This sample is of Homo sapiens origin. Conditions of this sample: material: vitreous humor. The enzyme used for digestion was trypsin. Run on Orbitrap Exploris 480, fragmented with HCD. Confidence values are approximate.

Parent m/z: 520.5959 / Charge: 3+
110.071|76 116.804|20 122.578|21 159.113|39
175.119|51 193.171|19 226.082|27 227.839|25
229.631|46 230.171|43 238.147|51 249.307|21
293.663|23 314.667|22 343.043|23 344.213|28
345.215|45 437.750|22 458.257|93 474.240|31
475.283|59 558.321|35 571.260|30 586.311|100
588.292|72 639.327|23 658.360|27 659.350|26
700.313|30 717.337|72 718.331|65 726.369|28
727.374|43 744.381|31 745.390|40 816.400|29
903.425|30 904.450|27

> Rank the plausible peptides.
[TMT6plex]-GGNQASVENGNAGR - very strong

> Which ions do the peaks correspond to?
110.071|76 [?] 116.804|20 [?] 122.578|21 [?] 159.113|39 [?]
175.119|51 [y(1)] 193.171|19 [?] 226.082|27 [?] 227.839|25 [?]
229.631|46 [?] 230.171|43 [cleaved tag] 238.147|51 [?] 249.307|21 [?]
293.663|23 [?] 314.667|22 [?] 343.043|23 [?] 344.213|28 [b(2)]
345.215|45 [?] 437.750|22 [?] 458.257|93 [b(3)] 474.240|31 [y(5)]
475.283|59 [?] 558.321|35 [a(4)] 571.260|30 [y(6)-NH3] 586.311|100 [b(4)]
588.292|72 [y(6)] 639.327|23 [?] 658.360|27 [?] 659.350|26 [?]
700.313|30 [y(7)-NH3] 717.337|72 [y(7)] 718.331|65 [?] 726.369|28 [b(6)-H2O]
727.374|43 [?] 744.381|31 [b(6)] 745.390|40 [?] 816.400|29 [y(8)]
903.425|30 [y(9)] 904.450|27 [?]

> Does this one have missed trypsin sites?
None present.

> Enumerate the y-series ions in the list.
y1, y5, y6, y7, y8 and y9.